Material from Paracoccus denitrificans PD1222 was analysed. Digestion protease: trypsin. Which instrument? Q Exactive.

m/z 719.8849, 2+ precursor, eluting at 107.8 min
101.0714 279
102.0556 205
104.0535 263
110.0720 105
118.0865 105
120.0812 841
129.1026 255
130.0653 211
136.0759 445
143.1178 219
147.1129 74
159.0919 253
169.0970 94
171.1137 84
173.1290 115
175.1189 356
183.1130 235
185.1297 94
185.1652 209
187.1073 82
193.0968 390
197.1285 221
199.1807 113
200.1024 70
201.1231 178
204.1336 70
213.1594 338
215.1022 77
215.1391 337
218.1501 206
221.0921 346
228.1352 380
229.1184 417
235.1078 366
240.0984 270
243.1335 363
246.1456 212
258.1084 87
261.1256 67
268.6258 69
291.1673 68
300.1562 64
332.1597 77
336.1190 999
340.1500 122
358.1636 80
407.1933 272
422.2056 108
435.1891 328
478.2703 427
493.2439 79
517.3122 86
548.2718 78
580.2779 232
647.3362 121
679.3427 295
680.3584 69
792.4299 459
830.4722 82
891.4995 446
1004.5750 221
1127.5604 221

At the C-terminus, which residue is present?
Residue: lysine (K).

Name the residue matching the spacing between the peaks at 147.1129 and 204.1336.
Taking the difference yields 57.0207, in agreement with glycine (G), residue mass 57.0215.

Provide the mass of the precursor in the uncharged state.
1437.755 Da. Working: subtract the proton mass 1.00728 from the m/z, then multiply by 2.

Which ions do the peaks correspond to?
104.05 [immonium M], 129.10 [y1-H2O], 136.08 [immonium Y], 147.11 [y1], 187.11 [y2-NH3], 193.10 [a2], 204.13 [y2], 221.09 [b2], 291.17 [y3], 336.12 [b3], 407.19 [a4], 422.21 [y4], 435.19 [b4], 493.24 [y5], 548.27 [b5], 580.28 [y6], 647.34 [b6], 679.34 [y7], 792.43 [y8], 891.50 [y9], 1004.58 [y10]

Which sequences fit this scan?
GYDVIVIVSAMSGK (near certain, 99%)

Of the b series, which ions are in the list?
b2, b3, b4, b5 and b6.